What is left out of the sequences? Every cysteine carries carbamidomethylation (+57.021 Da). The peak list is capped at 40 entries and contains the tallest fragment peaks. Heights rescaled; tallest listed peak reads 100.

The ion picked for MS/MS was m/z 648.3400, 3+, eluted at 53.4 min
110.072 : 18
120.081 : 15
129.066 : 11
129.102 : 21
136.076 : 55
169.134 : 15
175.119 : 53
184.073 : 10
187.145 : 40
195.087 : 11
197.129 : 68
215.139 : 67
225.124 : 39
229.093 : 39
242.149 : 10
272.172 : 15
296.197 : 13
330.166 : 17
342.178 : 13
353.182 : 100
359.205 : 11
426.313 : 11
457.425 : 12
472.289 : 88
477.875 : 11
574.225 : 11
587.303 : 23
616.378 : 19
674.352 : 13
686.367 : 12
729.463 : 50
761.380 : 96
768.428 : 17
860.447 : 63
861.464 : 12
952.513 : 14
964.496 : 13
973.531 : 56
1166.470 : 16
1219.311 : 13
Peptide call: ELQYLQGHLVSSDLSPR isolated at M+1
Est. probability: 0.90
Modified residues: none | Monoisotopic mass: 1940.9956 Da | Explained intensity: 60% | Bonds covered: 8 of 16 | Protein match: Midasin (MDN1, Q9NU22) | Precursor neutral mass: 1941.998 Da (M+1 peak) | Order not fixed by the main ion series: E1-H8, S12-D13
Peak assignments: {"Imm-H": 110.072, "Imm-Y": 136.076, "y1+": 175.119, "int. GH": 195.087, "a2+": 215.139, "b2-H2O+": 225.124, "int. LQ": 242.149, "y2+": 272.172, "y3-NH3+": 342.178, "b3-H2O+": 353.182, "y3+": 359.205, "y4+": 472.289, "y6+": 674.352, "y7+": 761.380, "y8+": 860.447, "y9+": 973.531}

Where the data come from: Source species: Homo sapiens. The proteins underwent trypsin digestion. How were the ions fragmented? By HCD.